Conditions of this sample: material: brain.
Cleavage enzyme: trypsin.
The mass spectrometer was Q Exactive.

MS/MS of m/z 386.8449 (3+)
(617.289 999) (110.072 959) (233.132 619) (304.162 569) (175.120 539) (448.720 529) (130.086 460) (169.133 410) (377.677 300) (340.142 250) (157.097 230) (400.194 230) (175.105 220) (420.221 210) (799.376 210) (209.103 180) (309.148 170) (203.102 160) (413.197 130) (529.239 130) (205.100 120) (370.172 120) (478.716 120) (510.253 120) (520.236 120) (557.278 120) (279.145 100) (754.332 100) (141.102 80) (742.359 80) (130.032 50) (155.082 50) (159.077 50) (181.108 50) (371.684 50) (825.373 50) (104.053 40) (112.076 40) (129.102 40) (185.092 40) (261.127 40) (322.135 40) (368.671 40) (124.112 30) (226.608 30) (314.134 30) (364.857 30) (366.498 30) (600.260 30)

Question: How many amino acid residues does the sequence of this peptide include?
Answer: Residues: 10.

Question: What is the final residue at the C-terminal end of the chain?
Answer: The residue is arginine (R).

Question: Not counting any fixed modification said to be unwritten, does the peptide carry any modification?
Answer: Nope.

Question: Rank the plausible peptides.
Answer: TTMAHPTDER - firm

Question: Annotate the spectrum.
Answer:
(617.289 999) [y5] (110.072 959) [Imm-H] (233.132 619) [?] (304.162 569) [y2] (175.120 539) [y1] (448.720 529) [?] (130.086 460) [?] (169.133 410) [?] (377.677 300) [y6^2] (340.142 250) [internal MAH] (157.097 230) [?] (400.194 230) [?] (175.105 220) [a2] (420.221 210) [?] (799.376 210) [?] (209.103 180) [internal AH] (309.148 170) [y5^2] (203.102 160) [b2] (413.197 130) [y7^2] (529.239 130) [y9^2] (205.100 120) [?] (370.172 120) [?] (478.716 120) [y8^2] (510.253 120) [?] (520.236 120) [y4] (557.278 120) [?] (279.145 100) [?] (754.332 100) [?] (141.102 80) [?] (742.359 80) [?] (130.032 50) [?] (155.082 50) [?] (159.077 50) [?] (181.108 50) [internal AH-CO] (371.684 50) [?] (825.373 50) [?] (104.053 40) [Imm-M] (112.076 40) [?] (129.102 40) [?] (185.092 40) [b2-H2O] (261.127 40) [?] (322.135 40) [?] (368.671 40) [y6-H2O^2] (124.112 30) [?] (226.608 30) [?] (314.134 30) [internal PTD] (364.857 30) [?] (366.498 30) [?] (600.260 30) [y5-NH3]

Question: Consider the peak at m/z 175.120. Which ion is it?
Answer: m/z: 175.120 | Ion: y1 | Description: the last residue (R), charge 1+

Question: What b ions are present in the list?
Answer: b2.

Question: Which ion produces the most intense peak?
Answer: The peak at m/z 617.289 belongs to y5, i.e. the last 5 residues (PTDER), charge 1+.

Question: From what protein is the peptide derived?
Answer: A-kinase anchor protein SPHKAP (Sphkap, Q6NSW3), residues 687 to 696.